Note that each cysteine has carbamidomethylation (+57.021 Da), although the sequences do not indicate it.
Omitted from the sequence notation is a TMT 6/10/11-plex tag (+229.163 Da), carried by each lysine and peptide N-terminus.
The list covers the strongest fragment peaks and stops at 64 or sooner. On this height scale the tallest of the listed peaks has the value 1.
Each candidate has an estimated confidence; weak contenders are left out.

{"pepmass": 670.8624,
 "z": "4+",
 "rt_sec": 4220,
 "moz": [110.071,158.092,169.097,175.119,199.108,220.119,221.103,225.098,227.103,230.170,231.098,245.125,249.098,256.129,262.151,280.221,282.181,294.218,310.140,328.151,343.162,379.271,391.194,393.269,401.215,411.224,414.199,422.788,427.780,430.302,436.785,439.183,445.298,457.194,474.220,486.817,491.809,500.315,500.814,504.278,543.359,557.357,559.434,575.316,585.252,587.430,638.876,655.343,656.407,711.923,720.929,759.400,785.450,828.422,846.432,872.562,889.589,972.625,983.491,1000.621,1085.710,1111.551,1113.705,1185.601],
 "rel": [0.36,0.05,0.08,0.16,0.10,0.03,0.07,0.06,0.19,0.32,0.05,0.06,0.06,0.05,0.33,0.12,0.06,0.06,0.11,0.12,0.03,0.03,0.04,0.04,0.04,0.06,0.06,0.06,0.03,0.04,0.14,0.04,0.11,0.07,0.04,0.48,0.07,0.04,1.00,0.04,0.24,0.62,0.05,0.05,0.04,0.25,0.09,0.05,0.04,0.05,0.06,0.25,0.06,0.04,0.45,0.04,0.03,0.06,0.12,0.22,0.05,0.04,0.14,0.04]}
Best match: KPTSQIPETEQHSSPALESR
Probability: 99%
Mods: only the fixed ones
Elemental formula: C109[13C]8H192N30[15N]2O39
Monoisotopic mass: 2679.4234 Da
Matched intensity: 80%
Cleavages seen: 15 of 19
Observed mass: 2679.420 Da
Peak labels: imm. H (110.071) | y1-NH3 (158.092) | int. PA (169.097) | y1 (175.119) | int. PT (199.108) | int. HS (225.098) | int. PE (227.103) | cleaved tag (230.170) | int. ET (231.098) | y2-NH3 (245.125) | int. SPA (256.129) | y2 (262.151) | int. PAL (282.181) | b1 2+ (294.218) | int. PET-H2O (310.140) | int. PET (328.151) | int. SSPA (343.162) | y3 (391.194) | b3 2+ (393.269) | int. PALE (411.224) | y11 3+ (414.199) | b4-H2O 2+ (427.780) | b4 2+ (436.785) | int. PETE (457.194) | b5-H2O 2+ (491.809) | b5 2+ (500.814) | y4 (504.278) | b6 2+ (557.357) | a1 (559.434) | y5 (575.316) | int. PETEQ (585.252) | b1 (587.430) | y6-NH3 (655.343) | b9-H2O 2+ (711.923) | b9 2+ (720.929) | y7 (759.400) | b10 2+ (785.450) | y8-H2O (828.422) | y8 (846.432) | b4 (872.562) | a5 (972.625) | y9 (983.491) | b5 (1000.621) | a6 (1085.710) | y10 (1111.551) | b6 (1113.705)

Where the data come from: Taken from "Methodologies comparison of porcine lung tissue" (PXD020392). Taxon: Sus scrofa domesticus. Recorded for this sample: material: lung tissue; tmt mix: control and hydrogen sulfide inhalation lung samples; fraction: fraction 4. Digestion of the proteins employed trypsin. Data were collected with HCD fragmentation on Orbitrap Fusion Lumos.